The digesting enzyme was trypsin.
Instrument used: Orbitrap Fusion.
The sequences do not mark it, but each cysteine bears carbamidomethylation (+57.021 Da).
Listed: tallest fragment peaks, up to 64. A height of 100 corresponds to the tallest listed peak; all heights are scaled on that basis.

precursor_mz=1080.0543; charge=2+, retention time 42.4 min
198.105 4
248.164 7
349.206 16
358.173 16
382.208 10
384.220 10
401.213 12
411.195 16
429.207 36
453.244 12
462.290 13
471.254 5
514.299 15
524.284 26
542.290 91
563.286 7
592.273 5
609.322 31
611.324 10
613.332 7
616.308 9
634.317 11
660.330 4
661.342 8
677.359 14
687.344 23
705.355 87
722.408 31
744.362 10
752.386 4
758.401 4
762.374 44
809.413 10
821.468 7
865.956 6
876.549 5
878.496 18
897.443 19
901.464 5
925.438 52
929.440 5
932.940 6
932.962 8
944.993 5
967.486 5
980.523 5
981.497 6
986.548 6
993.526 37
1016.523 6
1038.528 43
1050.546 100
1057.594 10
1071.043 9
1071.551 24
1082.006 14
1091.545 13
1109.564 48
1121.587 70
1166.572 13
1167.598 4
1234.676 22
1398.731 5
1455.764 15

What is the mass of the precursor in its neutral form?
The expression (m/z − 1.00728) × 2 evaluates to 2158.094 Da.

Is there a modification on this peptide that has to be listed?
Reportable modification: yes; deamidation on N14 and oxidation on M18.

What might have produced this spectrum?
GAAASALYGYLAGN[Deamidated]GVLM[Oxidation]ITTK
ID confidence: high, 98%

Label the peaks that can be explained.
248.164 is y_2, 349.206 is y_3, 358.173 is b_5, 401.213 is a_6, 411.195 is b_6-H2O, 429.207 is b_6, 462.290 is y_4, 514.299 is a_7, 524.284 is b_7-H2O, 542.290 is b_7, 609.322 is y_5, 677.359 is a_8, 687.344 is b_8-H2O, 705.355 is b_8, 722.408 is y_6, 744.362 is b_9-H2O, 762.374 is b_9, 809.413 is y_15++, 821.468 is y_7, 865.956 is y_16++, 878.496 is y_8, 897.443 is a_10, 901.464 is y_17++, 925.438 is b_10, 944.993 is y_18++, 980.523 is y_19++, 986.548 is y_10-CH4SO, 993.526 is y_9, 1038.528 is b_11, 1050.546 is y_10, 1071.043 is precursor-H2O++, 1071.551 is precursor-NH3++, 1091.545 is b_12-H2O, 1109.564 is b_12, 1121.587 is y_11, 1166.572 is b_13, 1234.676 is y_12

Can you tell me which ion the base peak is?
The ion at m/z 1050.546 is y_10, corresponding to the last 10 residues (GNGVLMITTK), charge 1+.

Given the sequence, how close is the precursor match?
Theory gives m/z 1080.0563; the error is then -1.8 ppm.